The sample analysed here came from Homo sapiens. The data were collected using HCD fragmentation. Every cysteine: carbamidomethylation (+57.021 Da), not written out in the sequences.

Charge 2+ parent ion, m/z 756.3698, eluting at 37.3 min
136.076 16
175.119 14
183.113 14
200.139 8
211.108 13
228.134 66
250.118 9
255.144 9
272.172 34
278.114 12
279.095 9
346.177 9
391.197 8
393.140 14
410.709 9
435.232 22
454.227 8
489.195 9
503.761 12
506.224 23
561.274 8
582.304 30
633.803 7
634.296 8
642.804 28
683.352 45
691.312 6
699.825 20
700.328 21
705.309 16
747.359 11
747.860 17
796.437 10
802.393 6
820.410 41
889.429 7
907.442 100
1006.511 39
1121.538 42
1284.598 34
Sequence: LNYDVSHTFYPR
Confidence: 0.99
Modifications: none; Precursor error: +3.0 ppm; Bond coverage: 11 of 11; Protein match: 5'-nucleotidase domain-containing protein 3 (NT5DC3, Q86UY8); Residues: 508-519; Organism: Homo sapiens; Stretches of unproven order: none
Peaks accounted for: {"y7": 907.442, "b2": 228.134, "y5": 683.352, "y9": 1121.538, "y6": 820.410, "y8": 1006.511, "y10": 1284.598, "y2": 272.172, "y4": 582.304, "y10++": 642.804, "b4": 506.224, "y3": 435.232, "y11++ isotope": 700.328, "y11++": 699.825, "parent-NH3++": 747.860, "imm. Y": 136.076, "y1": 175.119, "int(NYD)": 393.140, "b2-NH3": 211.108, "int(NY)": 278.114, "y8++": 503.761, "parent-H2O++": 747.359, "y2-NH3": 255.144, "b4-NH3": 489.195, "int(YD)": 279.095, "y6++": 410.709, "int(NY-CO)": 250.118, "y9++": 561.274, "y7++": 454.227, "y10-NH3++": 634.296, "b3": 391.197, "a2": 200.139, "y10-H2O++": 633.803, "y7-H2O": 889.429, "y11-NH3++": 691.312, "y6-H2O": 802.393}